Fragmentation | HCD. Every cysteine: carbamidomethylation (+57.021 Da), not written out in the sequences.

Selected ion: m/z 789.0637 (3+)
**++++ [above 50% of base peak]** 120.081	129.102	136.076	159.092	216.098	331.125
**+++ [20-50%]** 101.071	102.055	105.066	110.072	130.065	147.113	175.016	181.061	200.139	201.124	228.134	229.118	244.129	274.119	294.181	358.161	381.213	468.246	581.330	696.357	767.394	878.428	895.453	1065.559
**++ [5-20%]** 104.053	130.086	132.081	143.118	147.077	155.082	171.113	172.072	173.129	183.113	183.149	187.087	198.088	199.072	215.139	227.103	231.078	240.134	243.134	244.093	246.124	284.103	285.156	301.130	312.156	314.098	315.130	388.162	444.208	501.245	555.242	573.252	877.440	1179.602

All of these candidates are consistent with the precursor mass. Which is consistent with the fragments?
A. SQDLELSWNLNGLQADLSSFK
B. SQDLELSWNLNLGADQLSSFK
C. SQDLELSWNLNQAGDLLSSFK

Option A. Count of matched b and y ions: 14 for A, 12 for B and 11 for C.

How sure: 0.99
Identified fragments: 101.071 -> imm(Q) | 102.055 -> imm(E) | 120.081 -> imm(F) | 129.102 -> y1-H2O | 130.086 -> y1-NH3 | 143.118 -> int(GL-CO) | 147.113 -> y1 | 159.092 -> imm(W) | 171.113 -> int(GL) | 172.072 -> int(NG) | 173.129 -> int(LS-CO) | 183.113 -> int(LS-H2O) | 198.088 -> b2-H2O | 199.072 -> b2-NH3 | 200.139 -> int(NL-CO) | 201.124 -> int(LS) | 215.139 -> int(LE-CO) | 216.098 -> b2 | 228.134 -> int(NL) | 229.118 -> int(DL) | 243.134 -> int(LE) | 244.093 -> int(QD) | 246.124 -> int(SW-CO) | 274.119 -> int(SW) | 285.156 -> int(LNG) | 294.181 -> y2 | 301.130 -> int(WN) | 314.098 -> b3-NH3 | 315.130 -> int(QAD) | 331.125 -> b3 | 358.161 -> int(DLE) | 381.213 -> y3 | 388.162 -> int(SWN) | 444.208 -> b4 | 468.246 -> y4 | 501.245 -> int(LSWN) | 555.242 -> b5-H2O | 573.252 -> b5 | 581.330 -> y5 | 696.357 -> y6 | 767.394 -> y7 | 877.440 -> y8-H2O | 878.428 -> y8-NH3 | 895.453 -> y8 | 1065.559 -> y10 | 1179.602 -> y11